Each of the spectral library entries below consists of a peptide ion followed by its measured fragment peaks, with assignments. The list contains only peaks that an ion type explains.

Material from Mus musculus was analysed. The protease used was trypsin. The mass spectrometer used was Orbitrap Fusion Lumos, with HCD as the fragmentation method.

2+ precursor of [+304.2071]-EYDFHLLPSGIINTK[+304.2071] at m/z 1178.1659
434.259 238 b1
666.409 349 y3
712.352 850 b3
859.416 330 b4
996.477 999 b5
1109.557 607 b6
1133.687 578 y8
1222.645 334 b7
Reliability: almost certain, 99%

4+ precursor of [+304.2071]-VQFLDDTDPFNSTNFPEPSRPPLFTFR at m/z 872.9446
120.081 329 immonium F
175.119 157 y1
199.071 87 internal-DT-H2O
213.087 52 internal-DP
216.098 44 internal-TN
217.082 51 internal-DT
217.134 306 internal-PF-CO
227.103 46 internal-PE
231.061 89 internal-DD
245.129 128 internal-PF
262.119 62 internal-FN
305.215 74 intact tag
344.146 48 internal-LDD
359.171 135 internal-PFN
376.185 51 internal-FLD
376.289 82 a1
404.283 428 b1
532.342 703 b2
609.343 194 y10 2+
651.419 127 a3
679.411 743 b3
722.392 308 y12 2+
722.893 351 y12 2+ iso1
764.503 52 a4
792.494 269 b4
795.928 123 y13 2+
796.430 153 y13 2+ iso1
852.948 103 y14 2+
853.451 152 y14 2+ iso1
860.466 45 y7-NH3
877.494 241 y7
903.475 122 y15 2+
903.972 200 y15 2+ iso1
907.523 185 b5
946.988 193 y16 2+
947.485 320 y16 2+ iso1
995.501 99 y17-NH3 2+
995.999 158 y17-NH3 2+ iso1
1004.009 140 y17 2+
1022.548 71 b6
1023.549 82 b6 iso1
1077.546 130 y18 2+
1117.565 135 y19-NH3 2+
1118.059 255 y19-NH3 2+ iso1
1126.072 377 y19 2+
1126.571 999 y19 2+ iso1
1200.653 146 y10-NH3
1220.611 46 b8-H2O
1238.621 289 b8
1426.750 114 y12-NH3
Reliability: almost certain, 99%

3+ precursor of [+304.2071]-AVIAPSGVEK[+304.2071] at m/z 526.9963
141.102 13 internal-AP-CO
157.097 105 internal-GV
167.082 65 internal-PS-H2O
169.097 15 internal-AP
185.092 87 internal-PS
201.123 16 internal-VE-CO
224.103 191 internal-PSG-H2O
226.118 16 internal-SGV-H2O
226.164 15 y1 2+
229.118 13 internal-VE
242.114 125 internal-PSG
244.129 14 internal-SGV
281.680 69 y2-H2O 2+
305.215 79 intact tag
341.182 58 internal-PSGV
348.257 42 a1
376.252 246 b1
447.325 58 a2
451.320 466 y1
451.768 24 y6-H2O 2+
460.773 146 y6 2+
470.225 25 internal-PSGVE
475.320 609 b2
560.410 50 a3
562.353 106 y2-H2O
580.363 739 y2
588.405 788 b3
631.448 37 a4
659.442 999 b4
679.432 91 y3
718.444 13 y4-H2O
736.454 185 y4
805.479 26 y5-H2O
823.486 213 y5
843.527 25 b6
882.538 26 b7-H2O
900.549 125 b7
902.527 15 y6-H2O
920.540 82 y6
Reliability: almost certain, 99%

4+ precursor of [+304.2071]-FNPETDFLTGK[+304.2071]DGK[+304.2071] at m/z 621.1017
120.081 356 immonium F
159.076 33 internal-TG
199.108 78 internal-PE-CO
217.082 30 internal-TD
227.103 113 internal-PE
305.215 114 intact tag
341.146 81 internal-NPE
443.177 71 internal-PETD
451.320 121 y1
452.283 165 b1
490.332 43 y2-H2O
508.342 221 y2
528.340 84 y4 2+
538.332 51 a2
556.850 460 y5 2+
566.326 999 b2
591.379 74 internal-TGK[+304.2071]
598.369 33 y6-H2O 2+
605.359 46 y3-H2O
607.374 619 y6 2+
623.369 172 y3
654.912 38 y7-H2O 2+
663.916 191 y7 2+
706.408 55 internal-TGK[+304.2071]D
737.450 81 y8 2+
792.422 147 b4
794.964 52 y9 2+
836.483 31 y10-H2O 2+
845.489 113 y10 2+
893.471 42 b5
990.487 30 b6-H2O
1008.497 434 b6
1155.562 90 b7
Reliability: almost certain, 99%